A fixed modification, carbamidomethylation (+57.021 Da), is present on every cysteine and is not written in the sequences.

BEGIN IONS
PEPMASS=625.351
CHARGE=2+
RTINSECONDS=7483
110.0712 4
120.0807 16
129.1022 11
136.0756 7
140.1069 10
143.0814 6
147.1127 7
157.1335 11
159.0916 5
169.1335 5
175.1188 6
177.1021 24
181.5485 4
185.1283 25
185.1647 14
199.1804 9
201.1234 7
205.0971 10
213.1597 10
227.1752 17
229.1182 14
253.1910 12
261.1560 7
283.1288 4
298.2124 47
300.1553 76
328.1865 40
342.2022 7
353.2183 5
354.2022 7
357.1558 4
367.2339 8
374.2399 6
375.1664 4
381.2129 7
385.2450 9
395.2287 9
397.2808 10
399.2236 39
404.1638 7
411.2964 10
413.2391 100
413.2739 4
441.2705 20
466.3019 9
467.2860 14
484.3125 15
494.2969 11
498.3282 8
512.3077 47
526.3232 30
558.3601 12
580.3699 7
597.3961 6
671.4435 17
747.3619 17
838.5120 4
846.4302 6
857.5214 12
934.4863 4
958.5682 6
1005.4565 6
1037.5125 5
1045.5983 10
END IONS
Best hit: GFSTWLK[+56.0262]LNK
Estimated confidence: 40%
Competing matches: none in contention
Measured neutral mass: 1248.687 Da
Fragment ions:
120.0807  imm(F)
129.1022  y1-H2O
147.1127  y1
159.0916  imm(W)
177.1021  a2
205.0971  b2
261.1560  y2
374.2399  y3
375.1664  b4-H2O
558.3601  y4
671.4435  y5
857.5214  y6
958.5682  y7
1045.5983  y8

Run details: The study covers Escherichia coli and Homo sapiens. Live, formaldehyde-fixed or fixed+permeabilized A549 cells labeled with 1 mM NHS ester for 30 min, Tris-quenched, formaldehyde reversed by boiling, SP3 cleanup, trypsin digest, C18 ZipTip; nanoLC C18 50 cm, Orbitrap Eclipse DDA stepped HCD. Experimental condition: strain: A549; material: cells; treatment: 4% formaldehyde fixation; dose: 1 mM labeling reagent; time: 30 min labeling; medium: Ham's F-12K with 10% FBS. Protein digestion was performed with trypsin. The mass spectrometer used was Orbitrap Eclipse, with HCD as the fragmentation method.